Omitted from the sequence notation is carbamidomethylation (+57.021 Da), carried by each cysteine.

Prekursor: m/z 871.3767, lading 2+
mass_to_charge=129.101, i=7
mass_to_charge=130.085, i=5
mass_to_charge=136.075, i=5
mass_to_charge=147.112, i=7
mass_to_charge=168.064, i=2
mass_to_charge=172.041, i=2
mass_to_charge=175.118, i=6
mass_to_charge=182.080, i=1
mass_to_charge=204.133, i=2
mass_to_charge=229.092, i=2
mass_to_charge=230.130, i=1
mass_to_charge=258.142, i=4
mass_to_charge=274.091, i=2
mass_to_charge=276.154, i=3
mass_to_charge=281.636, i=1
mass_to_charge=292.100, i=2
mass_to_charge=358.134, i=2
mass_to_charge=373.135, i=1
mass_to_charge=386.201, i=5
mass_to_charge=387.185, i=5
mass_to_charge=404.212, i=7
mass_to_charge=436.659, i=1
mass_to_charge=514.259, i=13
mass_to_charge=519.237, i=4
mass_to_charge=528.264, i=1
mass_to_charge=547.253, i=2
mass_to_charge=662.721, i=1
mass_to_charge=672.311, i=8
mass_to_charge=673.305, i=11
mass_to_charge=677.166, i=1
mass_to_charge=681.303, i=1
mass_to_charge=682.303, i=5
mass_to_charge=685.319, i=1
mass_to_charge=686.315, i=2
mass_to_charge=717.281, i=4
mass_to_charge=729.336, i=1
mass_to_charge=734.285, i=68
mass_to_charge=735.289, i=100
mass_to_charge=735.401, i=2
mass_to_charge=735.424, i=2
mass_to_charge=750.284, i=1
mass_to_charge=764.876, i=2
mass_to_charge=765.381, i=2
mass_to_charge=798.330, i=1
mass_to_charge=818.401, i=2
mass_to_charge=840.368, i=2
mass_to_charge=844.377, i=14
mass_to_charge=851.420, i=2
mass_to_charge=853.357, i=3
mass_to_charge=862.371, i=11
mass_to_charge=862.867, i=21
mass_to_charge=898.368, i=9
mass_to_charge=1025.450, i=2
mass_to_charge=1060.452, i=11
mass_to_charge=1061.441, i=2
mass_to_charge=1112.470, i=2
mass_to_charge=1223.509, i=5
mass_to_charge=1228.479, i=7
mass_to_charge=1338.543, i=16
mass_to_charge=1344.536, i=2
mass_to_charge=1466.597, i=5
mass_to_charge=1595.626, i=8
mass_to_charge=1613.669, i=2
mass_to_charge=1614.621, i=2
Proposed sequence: RELDNTDSEYDQEK (prob. 99%)
PTMs: none; Molecular formula: C70H108N20O32; Calculated monoisotopic mass: 1740.7439 Da; Error: -2.9 ppm; Matched intensity: 41%; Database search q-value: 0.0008
Ion assignments: y(1)-H2O 129.101; y(1)-NH3 130.085; Y immonium 136.075; y(1) 147.112; y(2)-H2O 258.142; y(2) 276.154; internal DQE 373.135; y(3)-H2O 386.201; y(3)-NH3 387.185; y(3) 404.212; b(4) 514.259; y(4) 519.237; y(5) 682.303; b(13)^2+ 798.330; b(7) 844.377; parent-H2O^2+ 862.371; parent-NH3^2+ 862.867; y(7) 898.368; b(9) 1060.452; b(10) 1223.509; y(10) 1228.479; b(11) 1338.543; b(12) 1466.597; b(13) 1595.626

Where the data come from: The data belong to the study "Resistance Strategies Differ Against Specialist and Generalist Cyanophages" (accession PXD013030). Sample details: organism: Synechococcus; treatment: cyanophage infection. The protease here was trypsin. MS instrument: Q Exactive | fragmentation: HCD.